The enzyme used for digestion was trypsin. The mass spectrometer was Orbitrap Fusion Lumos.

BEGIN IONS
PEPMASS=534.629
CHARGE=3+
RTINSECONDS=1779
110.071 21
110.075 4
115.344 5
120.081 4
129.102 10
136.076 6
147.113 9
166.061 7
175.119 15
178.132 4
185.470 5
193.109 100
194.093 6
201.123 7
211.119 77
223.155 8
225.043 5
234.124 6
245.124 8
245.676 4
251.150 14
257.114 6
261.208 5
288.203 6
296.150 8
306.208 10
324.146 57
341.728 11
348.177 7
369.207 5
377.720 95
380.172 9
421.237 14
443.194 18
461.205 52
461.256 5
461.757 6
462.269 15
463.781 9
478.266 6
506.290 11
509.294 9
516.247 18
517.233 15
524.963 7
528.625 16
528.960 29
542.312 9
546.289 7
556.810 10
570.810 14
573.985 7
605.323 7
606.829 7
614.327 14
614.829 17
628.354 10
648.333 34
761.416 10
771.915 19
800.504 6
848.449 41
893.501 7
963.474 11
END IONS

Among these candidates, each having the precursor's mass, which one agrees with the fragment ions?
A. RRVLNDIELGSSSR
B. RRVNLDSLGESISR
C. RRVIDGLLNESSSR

B: RRVNLDSLGESISR. Per candidate, the matched b and y ions number 4 for A, 11 for B and 1 for C.

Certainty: 0.99
Fragment matches: 377.720 (b(6)++), 848.449 (y(8)), 648.333 (y(6)), 528.960 (parent-NH3+++), 614.829 (b(11)++ isotope), 528.625 (parent-H2O+++), 175.119 (y(1)), 462.269 (y(4)), 421.237 (b(7)++), 570.810 (b(10)++), 614.327 (b(11)++), 506.290 (b(9)++), 963.474 (y(9)), 761.416 (y(7)), 509.294 (b(4)-NH3), 245.124 (y(2)-NH3), 605.323 (b(11)-H2O++), 369.207 (b(6)-NH3++)